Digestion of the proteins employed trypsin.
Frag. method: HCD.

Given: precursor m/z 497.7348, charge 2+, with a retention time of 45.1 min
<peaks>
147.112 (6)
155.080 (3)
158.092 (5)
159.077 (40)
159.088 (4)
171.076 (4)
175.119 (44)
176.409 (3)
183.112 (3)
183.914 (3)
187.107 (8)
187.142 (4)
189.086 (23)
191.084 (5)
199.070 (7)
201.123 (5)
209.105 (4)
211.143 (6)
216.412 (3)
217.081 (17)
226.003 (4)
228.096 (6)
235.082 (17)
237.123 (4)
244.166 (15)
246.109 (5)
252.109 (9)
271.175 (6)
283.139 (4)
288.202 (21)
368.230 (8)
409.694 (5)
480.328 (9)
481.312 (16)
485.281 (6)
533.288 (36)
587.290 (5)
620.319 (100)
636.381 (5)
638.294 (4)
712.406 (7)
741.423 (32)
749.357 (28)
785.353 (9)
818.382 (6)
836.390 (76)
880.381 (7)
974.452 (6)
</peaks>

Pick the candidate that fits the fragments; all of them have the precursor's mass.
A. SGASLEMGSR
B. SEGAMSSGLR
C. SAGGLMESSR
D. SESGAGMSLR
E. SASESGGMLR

Chosen: E (SASESGGMLR). Compare the matched b and y ions: 1 for A, 3 for B, 3 for C, 3 for D and 8 for E.

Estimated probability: 0.99
Annotation:
ion	m/z
y(1)-NH3+	158.092
b(2)+	159.077
y(1)+	175.119
internal SE-CO	189.086
internal SE-H2O	199.070
internal SE	217.081
b(3)-H2O+	228.096
b(3)+	246.109
y(2)-NH3+	271.175
y(2)+	288.202
y(8)-H2O++	409.694
y(5)+	533.288
y(6)+	620.319
y(7)+	749.357
y(8)-H2O+	818.382
y(8)+	836.390